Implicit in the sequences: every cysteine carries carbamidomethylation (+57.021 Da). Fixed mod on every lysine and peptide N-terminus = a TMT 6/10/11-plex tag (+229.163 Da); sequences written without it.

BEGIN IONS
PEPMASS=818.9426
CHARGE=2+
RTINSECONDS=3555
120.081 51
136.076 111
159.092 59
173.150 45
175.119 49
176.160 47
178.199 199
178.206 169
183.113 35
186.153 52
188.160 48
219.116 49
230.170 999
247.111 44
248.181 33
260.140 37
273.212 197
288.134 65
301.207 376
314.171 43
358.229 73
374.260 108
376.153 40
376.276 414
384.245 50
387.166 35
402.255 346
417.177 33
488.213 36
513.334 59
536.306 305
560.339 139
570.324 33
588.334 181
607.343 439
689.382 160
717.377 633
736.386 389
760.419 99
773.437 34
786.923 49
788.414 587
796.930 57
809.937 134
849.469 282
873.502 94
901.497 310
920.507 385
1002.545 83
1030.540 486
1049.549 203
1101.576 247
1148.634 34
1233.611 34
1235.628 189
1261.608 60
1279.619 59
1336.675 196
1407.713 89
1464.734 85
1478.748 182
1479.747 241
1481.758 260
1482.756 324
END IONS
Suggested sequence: ATWEALEACK
Probability correct: 99%
Modifications: only the fixed ones | Elemental formula: C67[13C]8H119N15[15N]2O21S | Calculated monoisotopic mass: 1635.8696 Da | Precursor mass error: +0.6 ppm | Intensity explained: 77% | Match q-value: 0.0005 | Protein match: Aldo-keto reductase family 1 member D1 (Akr1d1, Q8VCX1) | Protein's organism: Mus musculus | Specificity: one end was not made by the enzyme | Stretches of unproven order: none
Fragment matches:
159.092,immonium W
230.170,cleaved tag
260.140,int. TW-CO
273.212,a1
288.134,int. TW
301.207,b1
314.171,int. EAL
374.260,a2
376.276,y1
384.245,b2-H2O
387.166,int. WEA
402.255,b2
417.177,int. TWE
488.213,int. TWEA
536.306,y2
560.339,a3
570.324,b3-H2O
588.334,b3
607.343,y3
689.382,a4
717.377,b4
736.386,y4
760.419,a5
788.414,b5
809.937,parent-H2O^2
849.469,y5
873.502,a6
901.497,b6
920.507,y6
1002.545,a7
1030.540,b7
1049.549,y7
1101.576,b8
1233.611,a9
1235.628,y8
1261.608,b9
1336.675,y9

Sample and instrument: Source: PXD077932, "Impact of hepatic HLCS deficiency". Species of origin: Mus musculus. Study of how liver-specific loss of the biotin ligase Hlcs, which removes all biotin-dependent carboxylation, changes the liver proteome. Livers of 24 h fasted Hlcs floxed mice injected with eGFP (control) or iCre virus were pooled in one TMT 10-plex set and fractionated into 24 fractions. The protease here was trypsin. MS2 spectra: HCD, acquired on Orbitrap Fusion Lumos.